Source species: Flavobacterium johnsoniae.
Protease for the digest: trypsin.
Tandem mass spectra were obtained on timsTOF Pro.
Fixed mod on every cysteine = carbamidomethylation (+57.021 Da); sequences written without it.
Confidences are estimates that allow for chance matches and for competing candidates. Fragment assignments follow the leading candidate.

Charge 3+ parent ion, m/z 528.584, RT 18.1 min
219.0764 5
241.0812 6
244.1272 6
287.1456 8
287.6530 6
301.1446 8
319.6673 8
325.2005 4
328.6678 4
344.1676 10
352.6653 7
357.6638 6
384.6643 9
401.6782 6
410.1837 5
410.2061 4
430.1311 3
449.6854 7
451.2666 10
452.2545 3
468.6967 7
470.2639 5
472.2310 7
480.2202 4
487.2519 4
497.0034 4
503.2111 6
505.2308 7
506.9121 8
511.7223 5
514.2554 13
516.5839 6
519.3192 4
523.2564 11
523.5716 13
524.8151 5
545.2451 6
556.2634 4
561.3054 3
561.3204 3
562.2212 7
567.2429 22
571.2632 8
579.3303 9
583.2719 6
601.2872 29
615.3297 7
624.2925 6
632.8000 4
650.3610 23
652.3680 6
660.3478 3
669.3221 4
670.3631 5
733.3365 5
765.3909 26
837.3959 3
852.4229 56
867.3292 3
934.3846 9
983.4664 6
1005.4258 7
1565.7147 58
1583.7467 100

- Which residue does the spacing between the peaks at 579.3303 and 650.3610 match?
  The gap equals 71.0307 and corresponds to alanine (A), which has a residue mass of 71.0371.

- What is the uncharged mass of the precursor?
  By the relation M = (m/z − 1.00728) × 3, M is 1582.730 Da.

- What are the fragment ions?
  1583.7467 parent
852.4229 y7
601.2872 b5
765.3909 y6
650.3610 y5
567.2429 b10^2
514.2554 b4
451.2666 y3
934.3846 b8
579.3303 y4
301.1446 b5^2
1005.4258 b9
503.2111 b9^2
983.4664 y8
357.6638 b6-H2O^2
583.2719 b5-H2O
410.1837 b7^2
632.8000 y11^2

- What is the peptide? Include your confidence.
  YRGHSMSDAQLYR (very high)